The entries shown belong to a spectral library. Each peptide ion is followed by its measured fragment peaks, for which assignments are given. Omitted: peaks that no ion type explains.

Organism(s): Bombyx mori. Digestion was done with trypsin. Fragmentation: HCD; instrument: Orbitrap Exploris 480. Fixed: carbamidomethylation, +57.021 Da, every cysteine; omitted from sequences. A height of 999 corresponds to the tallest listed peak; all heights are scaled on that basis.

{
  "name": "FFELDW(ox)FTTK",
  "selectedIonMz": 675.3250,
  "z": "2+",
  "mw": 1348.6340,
  "mz_array": [147.113, 159.092, 248.161, 267.150, 295.145, 349.209, 424.193, 496.281, 680.343, 698.352, 813.386, 926.465, 1037.500, 1055.508, 1202.578],
  "intensity_array": [193, 548, 64, 999, 409, 179, 132, 99, 658, 81, 135, 195, 75, 244, 77],
  "ion": ["y1", "Imm-W", "y2", "a2", "b2", "y3", "b3", "y4", "y5-H2O", "y5", "y6", "y7", "y8-H2O", "y8", "y9"]
}
Estimated confidence: strong

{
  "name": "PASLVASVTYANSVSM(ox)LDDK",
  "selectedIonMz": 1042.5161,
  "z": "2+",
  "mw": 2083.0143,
  "mz_array": [169.097, 173.129, 201.124, 238.119, 256.130, 262.142, 300.193, 341.220, 351.204, 369.214, 371.231, 377.168, 440.286, 450.272, 468.283, 490.253, 511.330, 521.311, 539.320, 608.343, 626.353, 660.318, 707.416, 724.321, 808.459, 823.391, 910.424, 960.467, 1024.462, 1031.508, 1095.505, 1194.570, 1258.564, 1295.614, 1359.614, 1458.685, 1481.716, 1545.715, 1552.752, 1616.756, 1651.830, 1715.826],
  "intensity_array": [308, 78, 113, 320, 838, 146, 106, 452, 646, 999, 92, 97, 200, 147, 579, 129, 134, 175, 336, 222, 190, 256, 156, 449, 99, 99, 168, 159, 369, 190, 355, 200, 345, 456, 696, 235, 330, 477, 426, 608, 129, 189],
  "ion": ["b2", "int(SL-CO)", "int(SL)", "b3-H2O", "b3", "y2", "int(SLV)", "a4", "b4-H2O", "b4", "int(ASLV)", "y3", "a5", "b5-H2O", "b5", "y4", "a6", "b6-H2O", "b6", "b7-H2O", "b7", "y6-CH4SO", "b8-H2O", "y6", "b9-H2O", "y7", "y8", "y9-CH4SO", "y9", "y10-CH4SO", "y10", "y11-CH4SO", "y11", "y12-CH4SO", "y12", "y13", "y14-CH4SO", "y14", "y15-CH4SO", "y15", "y16-CH4SO", "y16"]
}
Estimated confidence: very strong